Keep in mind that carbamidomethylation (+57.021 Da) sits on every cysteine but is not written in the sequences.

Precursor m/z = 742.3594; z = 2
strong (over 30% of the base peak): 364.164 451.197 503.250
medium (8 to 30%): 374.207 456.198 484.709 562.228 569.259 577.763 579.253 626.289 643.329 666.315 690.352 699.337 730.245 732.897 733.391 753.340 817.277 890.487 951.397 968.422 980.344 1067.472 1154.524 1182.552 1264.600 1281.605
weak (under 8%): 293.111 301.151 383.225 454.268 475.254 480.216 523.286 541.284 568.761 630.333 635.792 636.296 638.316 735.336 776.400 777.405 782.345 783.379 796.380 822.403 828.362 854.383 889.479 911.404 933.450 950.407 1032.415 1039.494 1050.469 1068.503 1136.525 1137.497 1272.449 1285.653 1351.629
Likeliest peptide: TLPAASGGQGGGNGGVSP, high
Modified residues: none
Formula: C60H98N20O24
Calculated mass: 1482.7063 Da
Precursor mass error: -1.4 ppm
Intensity explained: 15%
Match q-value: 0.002
From protein: Propionyl-CoA carboxylase, alpha subunit (pccA, Q1DDA2)
Measured neutral mass: 1482.704 Da
Peptide ends: one end was not made by the enzyme
Order not fixed by the main ion series: T1-A4, S6-N13, S17-P18
Annotated peaks: 383.225: b4, 454.268: b5, 523.286: b6-H2O, 569.259: y7-H2O, 626.289: y8-H2O, 822.403: b10-H2O, 1068.503: b13, 1154.524: y15-H2O, 1182.552: b15, 1264.600: b16-NH3, 1281.605: b16, 1351.629: b17-NH3

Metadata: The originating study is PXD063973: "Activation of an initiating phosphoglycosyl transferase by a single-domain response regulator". Source organism: Myxococcus xanthus DK 1622. Cells grown exponentially in 1% CTT broth; whole-cell SLS lysis, trypsin digest and DIA, or biotin labelling, streptavidin pull-down and on-bead digest with DDA; nanoLC C18, Orbitrap Exploris 480, HCD. Experimental condition: strain: DK1622 background; material: cells. Digested with trypsin. The instrument in this experiment was Orbitrap Exploris 480; ions were fragmented by HCD.